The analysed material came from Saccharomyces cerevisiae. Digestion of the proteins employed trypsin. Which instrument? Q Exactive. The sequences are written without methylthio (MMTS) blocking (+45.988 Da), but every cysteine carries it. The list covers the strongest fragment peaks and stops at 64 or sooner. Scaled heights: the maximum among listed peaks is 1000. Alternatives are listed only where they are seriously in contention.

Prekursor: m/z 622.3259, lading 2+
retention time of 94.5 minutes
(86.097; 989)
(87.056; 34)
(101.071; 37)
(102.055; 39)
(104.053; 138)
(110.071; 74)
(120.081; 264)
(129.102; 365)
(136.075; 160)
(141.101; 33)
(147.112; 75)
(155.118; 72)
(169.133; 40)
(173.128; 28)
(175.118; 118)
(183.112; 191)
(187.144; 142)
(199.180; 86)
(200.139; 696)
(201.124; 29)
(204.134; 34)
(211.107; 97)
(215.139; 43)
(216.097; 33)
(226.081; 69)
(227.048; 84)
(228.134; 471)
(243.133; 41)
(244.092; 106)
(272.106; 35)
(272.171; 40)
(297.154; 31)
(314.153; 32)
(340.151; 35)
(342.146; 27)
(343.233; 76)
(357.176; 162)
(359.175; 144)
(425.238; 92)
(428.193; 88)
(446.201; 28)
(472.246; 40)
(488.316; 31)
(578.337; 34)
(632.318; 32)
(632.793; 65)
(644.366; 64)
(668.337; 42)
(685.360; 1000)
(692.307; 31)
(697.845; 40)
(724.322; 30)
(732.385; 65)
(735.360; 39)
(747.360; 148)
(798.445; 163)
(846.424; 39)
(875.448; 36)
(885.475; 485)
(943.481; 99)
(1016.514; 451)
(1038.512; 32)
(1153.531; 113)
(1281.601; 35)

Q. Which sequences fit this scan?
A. {"NLMSLPTNTPR": "firm, 99%"}

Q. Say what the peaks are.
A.
175.12: y(1)
272.17: y(2)
685.36: y(6)
798.45: y(7)
885.48: y(8)
1016.51: y(9)
228.13: b(2)
359.18: b(3)
446.20: b(4)
668.34: y(6)-17
211.11: b(2)-17
342.15: b(3)-17
428.19: b(4)-18
87.06: a(1)
200.14: a(2)
173.13: internal SL-28
183.11: internal SL-18
201.12: internal SL
216.10: internal TN
86.10: imm(L/I)
104.05: imm(M)